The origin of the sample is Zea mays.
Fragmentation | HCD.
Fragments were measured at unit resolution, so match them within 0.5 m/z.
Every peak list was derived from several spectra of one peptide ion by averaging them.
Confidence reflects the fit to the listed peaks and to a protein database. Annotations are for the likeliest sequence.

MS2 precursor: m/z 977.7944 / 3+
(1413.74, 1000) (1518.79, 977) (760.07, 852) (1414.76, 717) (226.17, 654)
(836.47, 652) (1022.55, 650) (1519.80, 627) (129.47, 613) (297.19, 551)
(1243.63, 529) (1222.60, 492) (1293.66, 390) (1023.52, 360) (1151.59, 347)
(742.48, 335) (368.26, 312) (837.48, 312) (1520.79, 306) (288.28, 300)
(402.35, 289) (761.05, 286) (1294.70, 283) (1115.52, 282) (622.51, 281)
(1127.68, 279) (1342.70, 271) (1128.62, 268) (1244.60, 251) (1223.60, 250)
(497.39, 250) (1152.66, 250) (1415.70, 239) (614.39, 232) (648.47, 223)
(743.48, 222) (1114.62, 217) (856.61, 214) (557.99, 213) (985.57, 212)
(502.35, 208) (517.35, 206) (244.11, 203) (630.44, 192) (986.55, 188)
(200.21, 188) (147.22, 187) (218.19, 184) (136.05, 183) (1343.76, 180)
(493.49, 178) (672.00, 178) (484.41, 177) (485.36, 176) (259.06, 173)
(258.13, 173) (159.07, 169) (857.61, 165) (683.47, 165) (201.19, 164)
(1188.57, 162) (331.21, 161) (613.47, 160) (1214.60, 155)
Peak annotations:
ion	m/z
y1	147.22
y2	218.19
y3	331.21
y4	402.35
y5	517.35
y6	648.47
y8	836.47
y9	1022.55
y10	1151.59
y11	1222.60
y12	1293.66
y14	1518.79
y14(2+)	760.07
b2	226.17
b7	742.48
b8	856.61
b9	985.57
b9(2+)	493.49
b10	1114.62
b10(2+)	557.99
b11	1243.63
b11(2+)	622.51
b12	1342.70
b12(2+)	672.00
b13	1413.74
y2-18	200.21
y6-18	630.44
b3-18	368.26
W immonium	159.07
y8+i	837.48
y9+i	1023.52
y10+i	1152.66
y11+i	1223.60
b11+i	1244.60
y12+i	1294.70
b12+i	1343.76
b13+i	1414.76
y14+i	1519.80
First choice: KPC(cam)VGSINEEEVAPQAAEWGMMDALAK (almost certain, 99%)
Molecular formula: C125H199N33O42S3; Theoretical neutral mass: 2930.3613 Da; Matched intensity: 69%; Order not shown by the fragments: K1-P2, C3-I7, P14-Q15, G20-M21